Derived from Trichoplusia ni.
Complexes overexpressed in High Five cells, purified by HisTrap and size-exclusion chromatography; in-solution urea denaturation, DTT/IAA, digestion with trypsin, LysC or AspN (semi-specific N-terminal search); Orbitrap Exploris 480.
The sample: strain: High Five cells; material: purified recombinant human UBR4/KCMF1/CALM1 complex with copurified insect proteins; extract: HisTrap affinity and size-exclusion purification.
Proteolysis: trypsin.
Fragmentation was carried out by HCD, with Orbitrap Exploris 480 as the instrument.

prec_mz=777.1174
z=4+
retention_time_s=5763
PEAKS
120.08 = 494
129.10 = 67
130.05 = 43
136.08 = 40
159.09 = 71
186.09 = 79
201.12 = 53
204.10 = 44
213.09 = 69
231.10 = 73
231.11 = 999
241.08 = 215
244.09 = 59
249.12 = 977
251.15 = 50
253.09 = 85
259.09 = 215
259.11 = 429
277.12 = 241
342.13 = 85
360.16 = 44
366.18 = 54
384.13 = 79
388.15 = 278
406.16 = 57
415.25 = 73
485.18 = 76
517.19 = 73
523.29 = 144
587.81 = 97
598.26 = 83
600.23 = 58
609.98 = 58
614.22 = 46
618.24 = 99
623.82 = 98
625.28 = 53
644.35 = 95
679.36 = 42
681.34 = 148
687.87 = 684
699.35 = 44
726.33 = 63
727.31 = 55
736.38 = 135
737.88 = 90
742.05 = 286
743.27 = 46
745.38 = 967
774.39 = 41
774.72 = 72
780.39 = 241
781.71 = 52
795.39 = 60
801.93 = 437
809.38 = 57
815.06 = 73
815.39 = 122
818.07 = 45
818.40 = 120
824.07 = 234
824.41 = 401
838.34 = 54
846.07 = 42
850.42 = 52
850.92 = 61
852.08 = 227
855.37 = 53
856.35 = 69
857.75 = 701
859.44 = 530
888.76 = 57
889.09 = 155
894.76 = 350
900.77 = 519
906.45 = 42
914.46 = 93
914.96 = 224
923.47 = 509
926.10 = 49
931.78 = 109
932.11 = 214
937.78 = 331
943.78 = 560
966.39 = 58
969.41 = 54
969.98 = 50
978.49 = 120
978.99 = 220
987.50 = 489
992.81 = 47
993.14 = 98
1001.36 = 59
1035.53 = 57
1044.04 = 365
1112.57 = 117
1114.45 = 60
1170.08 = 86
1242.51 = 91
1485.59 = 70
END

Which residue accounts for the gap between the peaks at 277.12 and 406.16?
Here the gap is 129.04, a match for glutamate (E) with its residue mass of 129.04.

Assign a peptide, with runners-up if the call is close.
EFEETMDHLQQDIDSLESERGALREK
How sure: 0.99
Close rivals: none

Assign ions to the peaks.
249.12 -> a2, 745.38 -> y13++, 857.75 -> y22+++, 687.87 -> y12++, 943.78 -> y24+++, 859.44 -> y15++, 900.77 -> y23+++, 923.47 -> y16++, 120.08 -> imm(F), 987.50 -> y17++, 801.93 -> y14++, 259.11 -> b2-H2O, 824.41 -> y21+++ 13C, 1044.04 -> y18++, 742.05 -> y19+++, 388.15 -> b3-H2O, 780.39 -> y20+++, 277.12 -> b2, 824.07 -> y21+++, 914.96 -> y16-NH3++, 978.99 -> y17-NH3++, 259.09 -> int EE, 241.08 -> int EE-H2O, 523.29 -> y9++, 736.38 -> y13-H2O++, 978.49 -> y17-H2O++, 1112.57 -> y19++, 618.24 -> b5-H2O, 993.14 -> y25+++ 13C, 587.81 -> y10++, 644.35 -> y11++, 914.46 -> y16-H2O++, 1242.51 -> b10-H2O, 1170.08 -> y20++, 253.09 -> int DH, 384.13 -> int MDH, 485.18 -> int TMDH, 231.10 -> int ET, 415.25 -> y7++, 517.19 -> b4-H2O, 1485.59 -> b12-H2O, 213.09 -> int ET-H2O, 129.10 -> y1-H2O, 850.92 -> y15-NH3++, 1114.45 -> b9-H2O, 244.09 -> int QD, 1001.36 -> b8-H2O, 406.16 -> b3, 1035.53 -> y18-NH3++, 366.18 -> int DHL, 201.12 -> int SL, 251.15 -> int HL, 992.81 -> y25+++, 679.36 -> y12-NH3++

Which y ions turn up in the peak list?
y7, y9, y10, y11, y12, y13, y14, y15, y16, y17, y18, y19, y20, y21, y22, y23, y24 and y25.

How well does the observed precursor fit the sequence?
Compared with the calculated m/z (777.1162), the error amounts to +1.6 ppm.